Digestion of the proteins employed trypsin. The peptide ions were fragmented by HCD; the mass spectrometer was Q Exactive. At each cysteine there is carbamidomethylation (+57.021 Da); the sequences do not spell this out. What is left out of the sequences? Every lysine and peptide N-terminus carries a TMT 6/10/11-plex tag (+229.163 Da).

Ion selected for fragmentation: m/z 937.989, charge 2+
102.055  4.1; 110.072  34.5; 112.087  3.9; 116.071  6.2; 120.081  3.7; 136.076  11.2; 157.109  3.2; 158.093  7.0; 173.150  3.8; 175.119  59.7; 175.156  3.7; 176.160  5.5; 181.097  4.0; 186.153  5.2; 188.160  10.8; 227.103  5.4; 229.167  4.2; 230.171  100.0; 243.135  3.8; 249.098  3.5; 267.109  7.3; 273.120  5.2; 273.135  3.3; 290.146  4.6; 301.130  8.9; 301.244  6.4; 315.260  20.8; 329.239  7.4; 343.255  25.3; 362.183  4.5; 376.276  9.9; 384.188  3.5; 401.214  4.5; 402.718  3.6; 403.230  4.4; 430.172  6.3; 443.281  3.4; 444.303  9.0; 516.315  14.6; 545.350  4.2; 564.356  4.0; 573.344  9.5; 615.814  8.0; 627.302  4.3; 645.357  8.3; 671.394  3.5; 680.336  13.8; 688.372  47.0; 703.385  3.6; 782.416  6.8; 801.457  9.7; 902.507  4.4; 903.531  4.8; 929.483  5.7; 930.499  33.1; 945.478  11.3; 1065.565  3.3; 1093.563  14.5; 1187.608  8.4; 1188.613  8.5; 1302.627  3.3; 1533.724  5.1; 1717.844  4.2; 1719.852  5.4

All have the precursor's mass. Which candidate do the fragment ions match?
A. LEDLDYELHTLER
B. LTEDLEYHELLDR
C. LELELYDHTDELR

Candidate B, LTEDLEYHELLDR. Matched b and y fragment ions: 2 for A, 18 for B and 2 for C.

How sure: almost certain
Peak assignments: 102.06 -> imm E; 110.07 -> imm H; 112.09 -> imm R-NH3; 136.08 -> imm Y; 157.11 -> y1-H2O; 158.09 -> y1-NH3; 175.12 -> y1; 230.17 -> tag ion; 243.14 -> internal LE; 249.10 -> internal HE-H2O; 267.11 -> internal HE; 273.12 -> y2-NH3; 273.14 -> internal YH-CO; 290.15 -> y2; 301.13 -> internal YH; 315.26 -> a1; 343.26 -> b1; 403.23 -> y3; 430.17 -> internal EYH; 444.30 -> b2; 516.32 -> y4; 545.35 -> a3; 573.34 -> b3; 615.81 -> b8++; 645.36 -> y5; 680.34 -> b9++; 688.37 -> b4; 782.42 -> y6; 801.46 -> b5; 902.51 -> a6; 929.48 -> precursor-NH3++; 930.50 -> b6; 945.48 -> y7; 1065.57 -> a7; 1093.56 -> b7; 1187.61 -> y9; 1188.61 -> y9 iso1; 1302.63 -> y10